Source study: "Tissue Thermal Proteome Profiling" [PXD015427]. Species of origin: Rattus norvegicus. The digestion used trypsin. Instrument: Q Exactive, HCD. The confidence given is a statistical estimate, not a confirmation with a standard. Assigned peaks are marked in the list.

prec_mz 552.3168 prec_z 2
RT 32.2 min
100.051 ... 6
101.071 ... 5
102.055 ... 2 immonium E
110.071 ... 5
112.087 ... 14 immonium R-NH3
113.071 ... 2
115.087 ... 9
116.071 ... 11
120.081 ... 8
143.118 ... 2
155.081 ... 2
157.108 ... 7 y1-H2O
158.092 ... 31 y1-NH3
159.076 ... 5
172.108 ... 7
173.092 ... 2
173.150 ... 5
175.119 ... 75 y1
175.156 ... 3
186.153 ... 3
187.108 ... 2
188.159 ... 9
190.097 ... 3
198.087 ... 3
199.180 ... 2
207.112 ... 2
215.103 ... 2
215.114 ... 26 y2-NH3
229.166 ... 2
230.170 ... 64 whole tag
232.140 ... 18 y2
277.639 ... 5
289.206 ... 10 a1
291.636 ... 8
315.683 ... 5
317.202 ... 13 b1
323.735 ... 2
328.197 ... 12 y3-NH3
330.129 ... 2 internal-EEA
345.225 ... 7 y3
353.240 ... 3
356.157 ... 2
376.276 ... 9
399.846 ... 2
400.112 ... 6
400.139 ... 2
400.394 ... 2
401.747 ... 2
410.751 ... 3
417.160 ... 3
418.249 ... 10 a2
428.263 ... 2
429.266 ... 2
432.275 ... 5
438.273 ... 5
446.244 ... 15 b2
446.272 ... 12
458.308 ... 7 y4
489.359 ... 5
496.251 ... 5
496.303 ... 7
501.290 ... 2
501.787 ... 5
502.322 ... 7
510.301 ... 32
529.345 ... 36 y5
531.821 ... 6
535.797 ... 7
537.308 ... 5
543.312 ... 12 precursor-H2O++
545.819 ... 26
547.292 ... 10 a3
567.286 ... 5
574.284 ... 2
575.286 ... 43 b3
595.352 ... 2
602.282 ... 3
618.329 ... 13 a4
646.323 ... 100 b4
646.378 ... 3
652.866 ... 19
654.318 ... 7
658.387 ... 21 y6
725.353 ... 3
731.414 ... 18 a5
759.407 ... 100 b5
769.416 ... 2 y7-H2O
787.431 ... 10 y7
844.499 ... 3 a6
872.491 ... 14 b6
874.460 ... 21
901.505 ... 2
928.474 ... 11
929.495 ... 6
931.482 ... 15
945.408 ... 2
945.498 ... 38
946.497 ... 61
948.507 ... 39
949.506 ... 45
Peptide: [TMT6plex]-SEEALIGR
Conf.: very strong
Calculated monoisotopic mass: 1102.6185 Da
Precursor error: +0.5 ppm
Backbone bonds with an ion: 7 of 7
Order taken from the database: none